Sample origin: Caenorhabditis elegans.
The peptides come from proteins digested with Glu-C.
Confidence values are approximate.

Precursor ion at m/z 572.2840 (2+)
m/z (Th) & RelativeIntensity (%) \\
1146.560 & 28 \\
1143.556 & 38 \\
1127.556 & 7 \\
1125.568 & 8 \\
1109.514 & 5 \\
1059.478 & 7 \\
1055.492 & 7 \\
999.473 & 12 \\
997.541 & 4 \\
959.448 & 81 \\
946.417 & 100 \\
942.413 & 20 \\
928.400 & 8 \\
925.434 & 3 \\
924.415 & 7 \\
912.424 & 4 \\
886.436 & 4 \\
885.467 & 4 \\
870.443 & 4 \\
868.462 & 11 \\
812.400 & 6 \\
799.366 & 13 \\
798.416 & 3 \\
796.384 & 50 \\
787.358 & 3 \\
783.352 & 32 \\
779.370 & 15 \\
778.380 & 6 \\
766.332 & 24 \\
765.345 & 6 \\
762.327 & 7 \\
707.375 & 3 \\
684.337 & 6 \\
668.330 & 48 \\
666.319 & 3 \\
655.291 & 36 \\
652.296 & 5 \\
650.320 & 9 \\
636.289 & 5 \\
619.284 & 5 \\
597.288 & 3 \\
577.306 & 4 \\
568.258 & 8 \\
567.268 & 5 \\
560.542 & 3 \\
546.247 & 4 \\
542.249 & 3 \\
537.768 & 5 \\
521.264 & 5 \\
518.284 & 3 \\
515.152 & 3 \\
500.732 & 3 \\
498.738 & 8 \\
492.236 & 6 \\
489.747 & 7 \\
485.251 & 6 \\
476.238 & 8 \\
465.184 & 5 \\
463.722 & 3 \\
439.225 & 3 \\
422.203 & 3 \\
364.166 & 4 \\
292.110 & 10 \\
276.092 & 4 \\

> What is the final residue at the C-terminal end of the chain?
Glutamate, written E.

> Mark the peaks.
567.27 y4; 668.33 y5; 796.38 y6; 959.45 y7; 577.31 b5; 868.46 b7; 650.32 y5-H2O; 778.38 y6-H2O; 779.37 y6-NH3; 942.41 y7-NH3; 1055.49 y8-NH3; 489.75 b8-H2O^2

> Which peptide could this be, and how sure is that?
ALYQTKYQE (prob. 0.99)

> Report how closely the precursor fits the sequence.
Theoretical m/z = 572.2877, thus error = -6.4 ppm.

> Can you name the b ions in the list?
b5 and b7.